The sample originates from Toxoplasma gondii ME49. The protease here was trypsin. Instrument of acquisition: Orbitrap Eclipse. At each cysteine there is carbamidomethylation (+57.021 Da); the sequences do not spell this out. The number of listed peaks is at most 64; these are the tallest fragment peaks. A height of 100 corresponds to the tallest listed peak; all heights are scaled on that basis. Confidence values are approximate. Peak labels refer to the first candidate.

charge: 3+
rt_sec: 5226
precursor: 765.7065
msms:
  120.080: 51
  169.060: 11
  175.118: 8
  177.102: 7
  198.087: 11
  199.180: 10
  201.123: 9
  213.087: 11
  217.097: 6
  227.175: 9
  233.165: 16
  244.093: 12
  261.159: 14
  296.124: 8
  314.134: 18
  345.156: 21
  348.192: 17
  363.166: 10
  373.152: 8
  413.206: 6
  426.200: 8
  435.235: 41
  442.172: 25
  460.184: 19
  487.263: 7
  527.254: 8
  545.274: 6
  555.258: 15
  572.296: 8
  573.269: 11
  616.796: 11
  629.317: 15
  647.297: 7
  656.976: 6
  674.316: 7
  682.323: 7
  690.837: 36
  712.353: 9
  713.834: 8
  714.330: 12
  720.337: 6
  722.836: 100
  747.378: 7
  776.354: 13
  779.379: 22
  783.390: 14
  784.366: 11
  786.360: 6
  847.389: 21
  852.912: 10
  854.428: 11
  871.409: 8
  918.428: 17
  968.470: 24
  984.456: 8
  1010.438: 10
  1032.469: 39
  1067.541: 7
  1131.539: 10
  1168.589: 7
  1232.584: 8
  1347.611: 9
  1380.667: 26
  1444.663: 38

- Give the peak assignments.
  120.080 (imm. F); 169.060 (b2-H2O); 175.118 (y1); 201.123 (internal SL); 213.087 (internal PD); 233.165 (internal LF-CO); 244.093 (b3); 261.159 (internal LF); 296.124 (internal PDT-H2O); 314.134 (internal PDT); 348.192 (internal FSL); 373.152 (b4-H2O); 413.206 (internal PDTV); 435.235 (y3); 460.184 (b5-H2O); 572.296 (y4); 573.269 (b6-H2O); 616.796 (y11++); 629.317 (y5); 674.316 (y12++); 690.837 (y13-CH4SO++); 712.353 (y6-CH4SO); 713.834 (y13-H2O++); 714.330 (y13-NH3++); 720.337 (b7-H2O); 722.836 (y13++); 747.378 (y14-CH4SO++); 776.354 (y6); 779.379 (y14++); 783.390 (y7-CH4SO); 847.389 (y7); 852.912 (y15++); 854.428 (y8-CH4SO); 918.428 (y8); 968.470 (y9-CH4SO); 1032.469 (y9); 1067.541 (y10-CH4SO); 1131.539 (y10); 1168.589 (y11-CH4SO); 1232.584 (y11); 1347.611 (y12); 1380.667 (y13-CH4SO); 1444.663 (y13)

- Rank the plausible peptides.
  EGGFSLFLPDTVNAAM[+15.9949]GHPYR, good, 90%